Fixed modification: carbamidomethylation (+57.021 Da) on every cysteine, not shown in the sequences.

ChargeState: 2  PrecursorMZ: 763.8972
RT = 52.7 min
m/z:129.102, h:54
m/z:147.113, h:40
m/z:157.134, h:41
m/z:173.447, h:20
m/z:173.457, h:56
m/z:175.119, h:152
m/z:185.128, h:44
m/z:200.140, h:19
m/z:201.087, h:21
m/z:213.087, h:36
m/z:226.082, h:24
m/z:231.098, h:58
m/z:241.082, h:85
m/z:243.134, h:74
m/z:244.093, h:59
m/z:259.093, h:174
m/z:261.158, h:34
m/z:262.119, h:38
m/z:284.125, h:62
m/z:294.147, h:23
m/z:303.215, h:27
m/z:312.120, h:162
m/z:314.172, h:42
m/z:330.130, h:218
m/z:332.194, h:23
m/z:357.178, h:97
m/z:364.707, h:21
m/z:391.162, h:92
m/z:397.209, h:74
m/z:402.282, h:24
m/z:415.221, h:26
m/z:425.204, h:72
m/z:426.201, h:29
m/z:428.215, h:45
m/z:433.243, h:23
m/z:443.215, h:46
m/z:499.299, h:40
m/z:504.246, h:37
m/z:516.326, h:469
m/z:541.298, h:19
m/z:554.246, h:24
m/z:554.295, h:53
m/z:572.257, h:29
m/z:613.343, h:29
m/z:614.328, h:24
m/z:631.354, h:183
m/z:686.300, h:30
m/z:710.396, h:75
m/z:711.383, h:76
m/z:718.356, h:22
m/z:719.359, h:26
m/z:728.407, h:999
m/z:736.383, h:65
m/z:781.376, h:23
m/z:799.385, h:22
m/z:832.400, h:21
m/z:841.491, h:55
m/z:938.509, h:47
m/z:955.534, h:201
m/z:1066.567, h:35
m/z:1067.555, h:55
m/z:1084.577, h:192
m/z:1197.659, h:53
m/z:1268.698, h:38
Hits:
1) EEAIENIPN(+0.98)NVKR, 0.50
2) EEALENIPN(+0.98)NVKR, 0.50
Precursor neutral mass: 1525.780 Da
Annotated peaks (best match):
157.134,int(AI-28)
175.119,y1
185.128,int(AI)
201.087,int(EA)
213.087,int(PN(+0.98))
226.082,int(EN-18)
231.098,a2
241.082,b2-18
243.134,int(IE)
244.093,int(EN)
259.093,b2
303.215,y2
312.120,b3-18
314.172,int(EAI)
330.130,b3
357.178,int(IEN)
364.707,y6^2
402.282,y3
415.221,a4
425.204,b4-18
426.201,int(PN(+0.98)NV)
428.215,int(AIEN)
443.215,b4
499.299,y4-17
516.326,y4
554.246,b5-18
554.295,int(PN(+0.98)NVK)
572.257,b5
614.328,y5-17
631.354,y5
686.300,b6
711.383,y6-17
728.407,y6
781.376,b7-18
799.385,b7
841.491,y7
938.509,y8-17
955.534,y8
1066.567,y9-18
1067.555,y9-17
1084.577,y9
1197.659,y10
1268.698,y11

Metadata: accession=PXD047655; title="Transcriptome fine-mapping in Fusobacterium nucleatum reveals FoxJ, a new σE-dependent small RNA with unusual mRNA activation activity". Material from Fusobacterium nucleatum subsp. nucleatum ATCC 23726 was analysed. Gel band excision with in-gel trypsin digestion, or reduction/alkylation, acetone precipitation, Lys-C/trypsin digestion of total protein; nanoLC-MS/MS on Orbitrap Fusion ETD with EASY-nLC 1000; MaxQuant label-free quantification. Experimental condition: strain: ATCC 23726; material: cells; genome: NZ_CP028109.1. Protease used: trypsin. These are HCD spectra acquired on Orbitrap Fusion.